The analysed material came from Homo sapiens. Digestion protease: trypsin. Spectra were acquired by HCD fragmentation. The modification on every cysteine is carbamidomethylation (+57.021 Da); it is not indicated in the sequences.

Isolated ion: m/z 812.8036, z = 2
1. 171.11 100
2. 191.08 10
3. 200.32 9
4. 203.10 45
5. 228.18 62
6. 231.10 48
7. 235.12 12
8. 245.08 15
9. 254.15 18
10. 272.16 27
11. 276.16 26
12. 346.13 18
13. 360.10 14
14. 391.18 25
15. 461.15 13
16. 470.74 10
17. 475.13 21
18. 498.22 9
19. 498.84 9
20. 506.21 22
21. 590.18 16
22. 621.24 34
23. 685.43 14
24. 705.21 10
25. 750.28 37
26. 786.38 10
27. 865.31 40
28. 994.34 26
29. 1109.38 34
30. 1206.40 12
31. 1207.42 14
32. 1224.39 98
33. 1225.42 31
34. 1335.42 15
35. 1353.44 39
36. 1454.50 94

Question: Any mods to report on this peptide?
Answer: The answer is no.

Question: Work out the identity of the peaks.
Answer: 276.16: y2, 391.18: y3, 506.21: y4, 621.24: y5, 750.28: y6, 865.31: y7, 1109.38: y9, 1224.39: y10, 1353.44: y11, 1454.50: y12, 171.11: b2, 272.16: b3, 1206.40: y10-H2O, 254.15: b3-H2O, 498.22: b5-H2O, 203.10: int TE-CO, 231.10: int TE, 245.08: int ED, 346.13: int TED, 360.10: int EDD, 461.15: int TEDD, 475.13: int DDED

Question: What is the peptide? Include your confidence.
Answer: AVTEDDEDEDDDKE
Chance of being right: 99%
Next best: -

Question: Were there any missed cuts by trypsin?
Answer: Yes; the enzyme missed 1, after K13.

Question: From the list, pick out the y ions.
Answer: y2, y3, y4, y5, y6, y7, y9, y10, y11 and y12.

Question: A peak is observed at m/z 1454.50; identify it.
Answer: Ion: y12. m/z: 1454.50. Corresponds to the last 12 residues (TEDDEDEDDDKE), charge 1+.